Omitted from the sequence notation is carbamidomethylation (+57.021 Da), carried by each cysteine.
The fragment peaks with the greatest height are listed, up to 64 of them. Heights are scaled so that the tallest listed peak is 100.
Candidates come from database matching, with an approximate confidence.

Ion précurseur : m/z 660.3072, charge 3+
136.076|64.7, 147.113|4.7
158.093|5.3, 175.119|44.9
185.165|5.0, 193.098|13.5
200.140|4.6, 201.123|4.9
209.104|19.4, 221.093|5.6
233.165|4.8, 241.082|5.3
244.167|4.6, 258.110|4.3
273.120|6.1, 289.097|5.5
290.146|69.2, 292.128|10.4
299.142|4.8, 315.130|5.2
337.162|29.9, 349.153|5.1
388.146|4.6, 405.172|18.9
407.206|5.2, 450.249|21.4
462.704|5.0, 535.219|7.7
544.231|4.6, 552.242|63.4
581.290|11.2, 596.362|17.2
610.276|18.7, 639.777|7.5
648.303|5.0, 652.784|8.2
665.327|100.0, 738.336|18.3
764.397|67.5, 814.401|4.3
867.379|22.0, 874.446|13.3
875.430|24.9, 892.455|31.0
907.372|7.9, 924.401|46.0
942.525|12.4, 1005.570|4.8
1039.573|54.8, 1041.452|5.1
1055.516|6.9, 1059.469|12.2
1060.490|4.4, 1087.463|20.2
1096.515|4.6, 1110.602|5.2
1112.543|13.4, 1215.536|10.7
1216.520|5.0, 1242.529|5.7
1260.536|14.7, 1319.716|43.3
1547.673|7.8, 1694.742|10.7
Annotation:
175.119 → y(1)
290.146 → y(2)
405.172 → y(3)
552.242 → y(4)
665.327 → y(5)
764.397 → y(6)
892.455 → y(7)
1055.516 → y(8)
1112.543 → y(9)
209.104 → b(2)
337.162 → b(3)
450.249 → b(4)
610.276 → b(5)
738.336 → b(6)
867.379 → b(7)
924.401 → b(8)
462.704 → b(8)(2+)
1087.463 → b(9)
544.231 → b(9)(2+)
158.093 → y(1)-NH3
273.120 → y(2)-NH3
388.146 → y(3)-NH3
535.219 → y(4)-NH3
648.303 → y(5)-NH3
874.446 → y(7)-H2O
875.430 → y(7)-NH3
907.372 → b(8)-NH3
1059.469 → a(9)
193.098 → int. GY-CO
221.093 → int. GY
258.110 → int. QE
289.097 → int. CQ
292.128 → int. YQ
315.130 → int. QEG
349.153 → int. GYQ
136.076 → Y immonium
Hits:
1. AHQLCQEGYQVLFDDR (prob. 0.99)
Modifications: only the fixed ones
Formula: C85H127N25O28S
Theoretical neutral mass: 1977.9003 Da
Explained intensity: 74%
Bonds covered: 14 of 15
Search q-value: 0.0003
Protein: Serine/threonine-protein phosphatase (pp2Ac1, A0A8S8ZS45)
Position in protein: 241-256
Taxon: Sordaria macrospora

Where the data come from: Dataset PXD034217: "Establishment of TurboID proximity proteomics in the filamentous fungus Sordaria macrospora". Sampled organism(s): Sordaria macrospora. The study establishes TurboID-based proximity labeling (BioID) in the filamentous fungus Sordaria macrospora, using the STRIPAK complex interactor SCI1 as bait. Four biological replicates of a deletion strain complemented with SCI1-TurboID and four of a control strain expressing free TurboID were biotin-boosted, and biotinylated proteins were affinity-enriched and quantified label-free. Conditions of this sample: material: mycelium; medium: Sordaria Westergaard's medium with 50 nM biotin and 40 mg/L arginine; time: 4 days growth; treatment: biotin boost 10 µM, 30 min; extract: biotin affinity purification (Strep-Tactin). The proteins were cleaved with trypsin. Note that the instrument was Q Exactive HF. Multiply charged fragments may be listed at their singly charged m/z, since the data were charge-deconvoluted.